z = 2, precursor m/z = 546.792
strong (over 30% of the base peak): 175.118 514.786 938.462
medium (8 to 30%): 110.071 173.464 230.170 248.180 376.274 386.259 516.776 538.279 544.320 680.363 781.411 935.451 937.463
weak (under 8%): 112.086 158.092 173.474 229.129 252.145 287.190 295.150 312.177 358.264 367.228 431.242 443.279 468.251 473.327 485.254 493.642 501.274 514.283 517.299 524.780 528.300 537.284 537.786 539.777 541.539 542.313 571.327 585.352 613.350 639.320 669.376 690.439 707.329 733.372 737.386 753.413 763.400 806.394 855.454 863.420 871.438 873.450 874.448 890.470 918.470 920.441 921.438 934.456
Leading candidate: (+229.16)-GVMYTHR
Match confidence: 0.99
Other candidates: nothing close
Modifications: a TMT 6/10/11-plex tag on the N-terminus
Molecular formula: C45[13C]4H78N13[15N]O12S
Intensity explained: 34%
Cleavages seen: 6 of 6
Source protein: Uncharacterized protein (CTHT_0070380, G0SHK7)
Position in protein: 223-229
Species: Chaetomium thermophilum
Neutral mass: 1091.569 Da
Residues the ladder does not order: none
What each peak is: immonium H (110.071); immonium R-NH3 (112.086); y1-NH3 (158.092); y1 (175.118); tag ion (230.170); b1 (287.190); y2-NH3 (295.150); y2 (312.177); a2 (358.264); b2 (386.259); b3 (517.299); prec-H2O 2+ (537.786); prec-NH3 2+ (538.279); b4 (680.363); y5 (707.329); a5 (753.413); b5-H2O (763.400); b5 (781.411); y6 (806.394); a6 (890.470); b6 (918.470)

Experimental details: Species of origin: Thermochaetoides thermophila. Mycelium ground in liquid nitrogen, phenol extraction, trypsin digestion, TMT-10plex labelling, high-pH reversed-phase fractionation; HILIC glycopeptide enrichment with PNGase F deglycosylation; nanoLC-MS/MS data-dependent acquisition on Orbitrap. Sample details: strain: CGMCC 3.17990; material: mycelium; medium: CCM medium; time: 3 days growth; temperature: 30, 50 and 55 °C mixed in one TMT set; fraction: 3. Protease used: trypsin. Instrument used: Q Exactive Plus. Fragmentation used: HCD.